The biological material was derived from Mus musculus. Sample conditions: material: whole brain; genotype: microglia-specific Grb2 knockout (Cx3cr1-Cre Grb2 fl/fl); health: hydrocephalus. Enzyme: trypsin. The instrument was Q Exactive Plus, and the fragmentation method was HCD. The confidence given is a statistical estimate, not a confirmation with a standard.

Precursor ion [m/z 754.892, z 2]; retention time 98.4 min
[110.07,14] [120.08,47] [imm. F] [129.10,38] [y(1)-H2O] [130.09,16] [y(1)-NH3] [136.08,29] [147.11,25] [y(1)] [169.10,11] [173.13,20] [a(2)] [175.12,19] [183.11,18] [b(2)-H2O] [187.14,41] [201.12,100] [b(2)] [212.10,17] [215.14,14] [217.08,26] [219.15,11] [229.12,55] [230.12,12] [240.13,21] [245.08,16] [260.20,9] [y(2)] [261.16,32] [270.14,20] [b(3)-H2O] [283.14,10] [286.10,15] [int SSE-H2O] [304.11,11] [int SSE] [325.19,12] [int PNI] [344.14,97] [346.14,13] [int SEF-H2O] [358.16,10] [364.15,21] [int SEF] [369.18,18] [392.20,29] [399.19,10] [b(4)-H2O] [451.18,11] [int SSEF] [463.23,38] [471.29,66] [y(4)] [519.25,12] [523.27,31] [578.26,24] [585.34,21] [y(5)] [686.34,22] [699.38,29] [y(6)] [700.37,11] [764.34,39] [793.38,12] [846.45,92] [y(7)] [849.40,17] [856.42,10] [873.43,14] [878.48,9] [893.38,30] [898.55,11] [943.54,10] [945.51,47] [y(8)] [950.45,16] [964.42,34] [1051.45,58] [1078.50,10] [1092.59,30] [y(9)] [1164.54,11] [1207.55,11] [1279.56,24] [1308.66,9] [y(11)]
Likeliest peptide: LSSEFVFNNPNIK (99%)
Elemental formula: C69H105N17O21 | Monoisotopic mass: 1507.7671 Da | Explained intensity: 42% | Bond coverage: 9 of 12 | Residues whose order the peaks leave open: L1-S2, S3-E4, P10-N11